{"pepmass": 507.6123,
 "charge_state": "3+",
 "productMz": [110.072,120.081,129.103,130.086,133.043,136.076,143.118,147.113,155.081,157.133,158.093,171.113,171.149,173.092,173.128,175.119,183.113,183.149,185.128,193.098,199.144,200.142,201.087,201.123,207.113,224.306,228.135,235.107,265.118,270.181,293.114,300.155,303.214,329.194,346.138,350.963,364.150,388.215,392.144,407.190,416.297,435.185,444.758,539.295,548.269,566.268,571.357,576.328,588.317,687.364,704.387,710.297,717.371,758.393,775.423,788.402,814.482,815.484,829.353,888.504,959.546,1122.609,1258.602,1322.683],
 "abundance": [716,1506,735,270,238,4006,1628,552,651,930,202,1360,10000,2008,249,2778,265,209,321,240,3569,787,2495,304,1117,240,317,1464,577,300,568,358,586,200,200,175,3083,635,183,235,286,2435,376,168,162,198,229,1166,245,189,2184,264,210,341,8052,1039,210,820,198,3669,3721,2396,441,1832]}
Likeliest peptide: VVAEYAIAQC(cam)LKR (almost certain, 99%)
PTMs: carbamidomethylation on C10
Molecular formula: C67H113N19O19S
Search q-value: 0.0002
Precursor neutral mass: 1519.815 Da
Stretches of unproven order: none
Fragment assignments:
- 133.043: immonium C(cam)
- 136.076: immonium Y
- 143.118: internal-VA-CO
- 157.133: internal-AI-CO
- 158.093: y1-NH3+
- 171.113: internal-VA
- 171.149: a2+
- 173.092: internal-AE-CO
- 175.119: y1+
- 185.128: internal-AI
- 199.144: b2+
- 200.142: y3-NH3++
- 201.087: internal-AE
- 207.113: internal-YA-CO
- 235.107: internal-YA
- 265.118: internal-EY-CO
- 270.181: b3+
- 293.114: internal-EY
- 300.155: internal-VAE
- 303.214: y2+
- 346.138: internal-AEY-H2O
- 364.150: internal-AEY
- 388.215: y6++
- 416.297: y3+
- 435.185: internal-AEYA
- 444.758: y7++
- 576.328: y4+
- 687.364: y5-NH3+
- 704.387: y5+
- 758.393: y6-NH3+
- 775.423: y6+
- 888.504: y7+
- 959.546: y8+
- 1122.609: y9+
- 1322.683: y11+

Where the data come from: organism=Verticillium dahliae JR2. Mycelia grown 2 days in simulated xylem medium in light; GFP-trap pull-down; chloroform-methanol extraction; trypsin digestion with RapiGest; StageTip cleanup; LC-MS/MS on Q Exactive HF (HCD); MaxQuant/Perseus label-free analysis. Conditions of this sample: strain: JR2; material: mycelium; medium: simulated xylem medium; time: 2 days; extract: GFP pull-down eluate. The proteins had been digested by trypsin. Analysis was carried out on Q Exactive HF. Charge deconvolution was applied to those fragments whose charge was readable.